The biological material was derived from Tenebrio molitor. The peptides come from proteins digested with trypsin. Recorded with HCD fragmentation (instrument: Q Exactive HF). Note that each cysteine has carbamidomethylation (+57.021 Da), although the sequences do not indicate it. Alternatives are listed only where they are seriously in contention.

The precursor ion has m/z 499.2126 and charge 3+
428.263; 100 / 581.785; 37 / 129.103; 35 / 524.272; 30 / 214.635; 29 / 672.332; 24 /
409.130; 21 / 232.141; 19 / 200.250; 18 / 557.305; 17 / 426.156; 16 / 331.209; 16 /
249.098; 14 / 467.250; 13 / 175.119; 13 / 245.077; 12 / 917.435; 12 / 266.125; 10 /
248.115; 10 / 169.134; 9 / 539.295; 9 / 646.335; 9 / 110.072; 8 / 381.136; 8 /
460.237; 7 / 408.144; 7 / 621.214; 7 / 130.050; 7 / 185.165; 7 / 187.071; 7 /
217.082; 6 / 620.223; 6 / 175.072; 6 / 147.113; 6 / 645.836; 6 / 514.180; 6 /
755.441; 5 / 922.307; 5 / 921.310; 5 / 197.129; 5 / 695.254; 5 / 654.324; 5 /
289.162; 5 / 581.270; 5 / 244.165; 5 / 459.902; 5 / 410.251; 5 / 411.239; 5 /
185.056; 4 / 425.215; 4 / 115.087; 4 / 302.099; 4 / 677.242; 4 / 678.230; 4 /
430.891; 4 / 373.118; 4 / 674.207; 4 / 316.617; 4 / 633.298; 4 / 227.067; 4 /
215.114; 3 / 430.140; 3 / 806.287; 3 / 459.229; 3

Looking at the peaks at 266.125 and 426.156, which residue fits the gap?
For a gap of 160.031, the match is cysteine (C) with carbamidomethylation, with residue mass 160.031.

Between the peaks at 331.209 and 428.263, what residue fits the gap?
A difference of 97.054 is observed; it matches proline (P), residue mass 97.053.

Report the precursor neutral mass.
The neutral mass is 1494.616 Da, from (m/z − 1.00728) × 3.

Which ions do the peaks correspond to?
428.263 → y_4
214.635 → y_4^2
672.332 → y_6
409.130 → b_3-NH3
232.141 → y_2
557.305 → y_5
426.156 → b_3
331.209 → y_3
249.098 → b_2-NH3
175.119 → y_1
245.077 → internal ED
266.125 → b_2
248.115 → b_2-H2O
169.134 → internal PV-CO
539.295 → y_5-H2O
110.072 → immonium H
408.144 → b_3-H2O
621.214 → b_5-NH3
187.071 → internal GE
217.082 → internal ED-CO
620.223 → b_5-H2O
514.180 → internal PDGED
922.307 → b_8-NH3
921.310 → b_8-H2O
197.129 → internal PV
695.254 → b_6
654.324 → y_6-H2O
410.251 → y_4-H2O
411.239 → y_4-NH3
302.099 → internal DGE
677.242 → b_6-H2O
678.230 → b_6-NH3
373.118 → internal CPD
227.067 → internal ED-H2O
215.114 → y_2-NH3
430.140 → internal CPDG
806.287 → b_7-H2O

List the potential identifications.
QHCPDGEDEPVGR
ID confidence: 0.99